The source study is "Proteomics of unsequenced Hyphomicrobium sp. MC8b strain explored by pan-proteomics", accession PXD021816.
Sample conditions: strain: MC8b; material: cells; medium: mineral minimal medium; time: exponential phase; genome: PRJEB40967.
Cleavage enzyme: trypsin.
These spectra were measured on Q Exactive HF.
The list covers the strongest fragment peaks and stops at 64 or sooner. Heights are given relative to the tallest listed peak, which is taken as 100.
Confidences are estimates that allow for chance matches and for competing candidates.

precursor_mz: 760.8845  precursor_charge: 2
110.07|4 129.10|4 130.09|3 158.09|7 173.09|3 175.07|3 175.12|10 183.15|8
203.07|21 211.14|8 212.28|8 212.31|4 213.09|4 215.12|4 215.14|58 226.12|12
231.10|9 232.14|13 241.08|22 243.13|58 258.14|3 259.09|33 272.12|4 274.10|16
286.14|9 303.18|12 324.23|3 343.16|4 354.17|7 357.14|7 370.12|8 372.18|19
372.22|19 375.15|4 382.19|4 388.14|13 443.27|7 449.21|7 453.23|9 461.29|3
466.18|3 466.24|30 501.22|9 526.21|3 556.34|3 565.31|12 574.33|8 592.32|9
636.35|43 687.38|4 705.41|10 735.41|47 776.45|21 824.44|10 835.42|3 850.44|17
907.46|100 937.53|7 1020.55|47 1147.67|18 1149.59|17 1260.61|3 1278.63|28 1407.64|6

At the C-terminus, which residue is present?
Arginine, written R.

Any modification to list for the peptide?
Modifications to report: none.

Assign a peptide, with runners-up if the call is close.
IEEELGDVAVYAGR - confident

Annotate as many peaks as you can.
ion	m/z
y1	175.12
y2	232.14
y3	303.18
y4	466.24
y5	565.31
y6	636.35
y7	735.41
y8	850.44
y9	907.46
y10	1020.55
y11	1149.59
y12	1278.63
b2	243.13
b4	501.22
y1-NH3	158.09
y2-NH3	215.12
y4-NH3	449.21
y12-H2O	1260.61
b3-H2O	354.17
a2	215.14
int EE-CO	231.10
int EE-H2O	241.08
int EE	259.09
int GDV	272.12
int LGD	286.14
int GDVA	343.16
int EEE-H2O	370.12
int EEE	388.14
Probable second peptide in the scan: SDATPILHMLAPQK/2 at m/z 761.41, with b2 203.07, b3 274.10, y5 556.34, y6 687.38, y7 824.44, b8 835.42, y8 937.53, y10 1147.67